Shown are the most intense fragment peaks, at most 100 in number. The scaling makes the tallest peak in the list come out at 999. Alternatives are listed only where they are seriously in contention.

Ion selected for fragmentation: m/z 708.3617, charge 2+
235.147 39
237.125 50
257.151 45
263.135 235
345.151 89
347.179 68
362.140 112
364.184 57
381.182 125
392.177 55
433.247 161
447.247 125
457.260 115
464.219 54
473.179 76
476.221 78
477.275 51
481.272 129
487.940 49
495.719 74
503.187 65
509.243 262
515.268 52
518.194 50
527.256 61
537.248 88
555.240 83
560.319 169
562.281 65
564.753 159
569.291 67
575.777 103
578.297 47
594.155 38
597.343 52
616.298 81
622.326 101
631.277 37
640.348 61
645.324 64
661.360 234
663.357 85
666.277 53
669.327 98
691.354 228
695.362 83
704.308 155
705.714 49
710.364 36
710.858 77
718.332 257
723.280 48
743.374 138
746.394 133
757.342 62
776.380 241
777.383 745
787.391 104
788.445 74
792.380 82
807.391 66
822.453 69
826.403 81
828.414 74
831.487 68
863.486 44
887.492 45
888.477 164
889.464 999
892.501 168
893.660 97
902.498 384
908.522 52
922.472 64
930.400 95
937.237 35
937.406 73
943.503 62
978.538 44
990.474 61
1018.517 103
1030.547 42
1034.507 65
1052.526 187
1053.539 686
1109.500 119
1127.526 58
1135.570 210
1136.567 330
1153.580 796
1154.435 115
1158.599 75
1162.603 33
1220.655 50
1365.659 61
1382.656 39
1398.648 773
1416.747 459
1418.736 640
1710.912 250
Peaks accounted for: 433.25 is y5; 562.28 is y6; 661.36 is y7; 776.38 is y8; 889.46 is y9; 1052.53 is y10; 1153.58 is y11; 263.14 is b2; 364.18 is b3; 527.26 is b4; 1034.51 is y10-18; 1135.57 is y11-18; 1136.57 is y11-17; 509.24 is b4-18; 622.33 is b5-18; 235.15 is a2; 477.28 is VTYI internal
Best candidate: YVTYIDVEAGTGK - secure
Calculated mass: 1414.6980 Da | Cleavages seen: 7 of 12 | Order taken from the database: Y1-V2, A9-K13

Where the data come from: The sample was sourced from Phytophthora nicotianae. Sample details: material: zoospore flagella membrane fraction; time: zoospore stage; medium: V8 liquid medium, then 2% water agar for 7 days, zoospores released in water; extract: membrane-enriched (Mem-PER), SDS-PAGE gel band in-gel tryptic digest. The digest was prepared with trypsin. Instrument used: timsTOF Pro.